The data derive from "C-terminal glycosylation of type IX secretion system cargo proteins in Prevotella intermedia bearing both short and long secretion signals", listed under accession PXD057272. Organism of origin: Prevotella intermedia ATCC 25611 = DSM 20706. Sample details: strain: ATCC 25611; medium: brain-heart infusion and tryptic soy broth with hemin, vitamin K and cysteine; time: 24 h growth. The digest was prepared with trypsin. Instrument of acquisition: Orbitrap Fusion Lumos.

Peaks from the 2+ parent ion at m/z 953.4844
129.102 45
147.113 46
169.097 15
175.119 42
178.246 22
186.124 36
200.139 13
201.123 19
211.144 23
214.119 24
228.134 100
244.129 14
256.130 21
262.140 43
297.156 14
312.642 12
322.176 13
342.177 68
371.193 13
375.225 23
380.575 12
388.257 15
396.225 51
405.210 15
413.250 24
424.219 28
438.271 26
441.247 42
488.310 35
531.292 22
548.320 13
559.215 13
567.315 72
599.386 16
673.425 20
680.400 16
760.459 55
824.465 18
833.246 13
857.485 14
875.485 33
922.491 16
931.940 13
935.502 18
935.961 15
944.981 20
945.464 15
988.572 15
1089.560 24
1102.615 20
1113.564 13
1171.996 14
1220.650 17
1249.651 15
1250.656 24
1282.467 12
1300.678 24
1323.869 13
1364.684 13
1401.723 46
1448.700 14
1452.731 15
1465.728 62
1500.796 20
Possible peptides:
#1 GGLNVTDM(ox)NLDSK(cam)LLDK (90%)
Modified residues: oxidation on M8 and carbamidomethylation on K13
Monoisotopic mass: 1904.9513 Da
Explained intensity: 58%
Bond coverage: 14 of 16
Organism: Prevotella intermedia
Stretches of unproven order: G1-L3
Annotation: 147.113 -> y1; 262.140 -> y2; 375.225 -> y3; 488.310 -> y4; 673.425 -> y5; 760.459 -> y6; 875.485 -> y7; 988.572 -> y8; 1102.615 -> y9; 1249.651 -> y10; 1364.684 -> y11; 1465.728 -> y12; 228.134 -> b3; 342.177 -> b4; 441.247 -> b5; 129.102 -> y1-H2O; 244.129 -> y2-H2O; 857.485 -> y7-H2O; 1300.678 -> y11-CH4SO; 1401.723 -> y12-CH4SO; 1448.700 -> y12-NH3; 1500.796 -> y13-CH4SO; 424.219 -> b5-NH3; 200.139 -> a3; 413.250 -> a5; 944.981 -> precursor-NH3 2+; 186.124 -> int NV-CO; 201.123 -> int VT; 214.119 -> int NV